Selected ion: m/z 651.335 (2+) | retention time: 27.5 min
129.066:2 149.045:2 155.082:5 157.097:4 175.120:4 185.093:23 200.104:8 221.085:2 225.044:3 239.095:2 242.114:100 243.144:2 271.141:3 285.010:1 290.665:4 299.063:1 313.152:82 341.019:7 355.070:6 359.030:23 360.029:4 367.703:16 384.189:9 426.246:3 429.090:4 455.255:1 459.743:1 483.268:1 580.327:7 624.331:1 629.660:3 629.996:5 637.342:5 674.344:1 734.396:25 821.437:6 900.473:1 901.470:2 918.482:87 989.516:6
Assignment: [+42.0106]-AAGAAPSPGPGPGPR
P(correct): 99%
Other candidates: none
Mods: acetylation on the N-terminus; Chemical formula: C56H88N18O18; Calculated mass: 1300.6524 Da; Share of listed intensity explained: 85%; Backbone bonds with an ion: 11 of 14; Protein: PWWP domain-containing DNA repair factor 3A (PWWP3A, Q2TAK8); Residues: 320-334
Fragment assignments:
175.120	y1
426.246	y4
483.268	y5
580.327	y6
637.342	y7
734.396	y8
367.703	y8^2
821.437	y9
918.482	y10
459.743	y10^2
989.516	y11
185.093	b2
242.114	b3
313.152	b4
384.189	b5
900.473	y10-H2O
901.470	y10-NH3
157.097	a2
129.066	internal AG
155.082	internal PG
200.104	internal AGA
271.141	internal AGAA

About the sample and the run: Biological source: Homo sapiens. Fragmentation used: HCD.